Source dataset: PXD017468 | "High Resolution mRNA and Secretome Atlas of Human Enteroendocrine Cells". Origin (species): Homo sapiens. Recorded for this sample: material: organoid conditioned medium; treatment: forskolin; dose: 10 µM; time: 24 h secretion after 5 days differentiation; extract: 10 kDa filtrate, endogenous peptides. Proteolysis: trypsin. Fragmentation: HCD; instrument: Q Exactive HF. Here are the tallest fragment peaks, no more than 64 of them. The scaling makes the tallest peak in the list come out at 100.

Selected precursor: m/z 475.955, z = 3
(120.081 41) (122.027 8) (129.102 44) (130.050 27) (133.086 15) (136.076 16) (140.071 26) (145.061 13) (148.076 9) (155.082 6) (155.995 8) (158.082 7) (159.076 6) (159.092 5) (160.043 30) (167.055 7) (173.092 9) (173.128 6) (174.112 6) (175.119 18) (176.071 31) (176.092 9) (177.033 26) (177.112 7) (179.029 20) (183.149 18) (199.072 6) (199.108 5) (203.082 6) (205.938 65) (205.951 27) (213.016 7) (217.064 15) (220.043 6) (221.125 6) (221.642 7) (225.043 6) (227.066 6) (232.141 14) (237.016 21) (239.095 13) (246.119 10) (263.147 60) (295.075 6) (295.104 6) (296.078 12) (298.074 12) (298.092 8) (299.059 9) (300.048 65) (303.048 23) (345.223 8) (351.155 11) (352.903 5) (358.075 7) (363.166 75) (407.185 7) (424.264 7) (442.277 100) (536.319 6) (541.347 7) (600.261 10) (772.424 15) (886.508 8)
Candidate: TGIKAVDSLVPIGR [99%]
Mods: none
Monoisotopic mass: 1424.8351 Da
Matched intensity: 16%
Source protein: ATP synthase F(1) complex subunit alpha, mitochondrial (ATP5F1A, P25705)
Residues: 191-204
Protein's organism: Homo sapiens
Specificity: one end was not made by the enzyme
Order not fixed by the main ion series: T1-G2, I3-S8
Matched peaks: 159.076 = b2; 175.119 = y1; 221.642 = y4++; 232.141 = y2; 345.223 = y3; 424.264 = y4-H2O; 442.277 = y4; 541.347 = y5; 772.424 = b8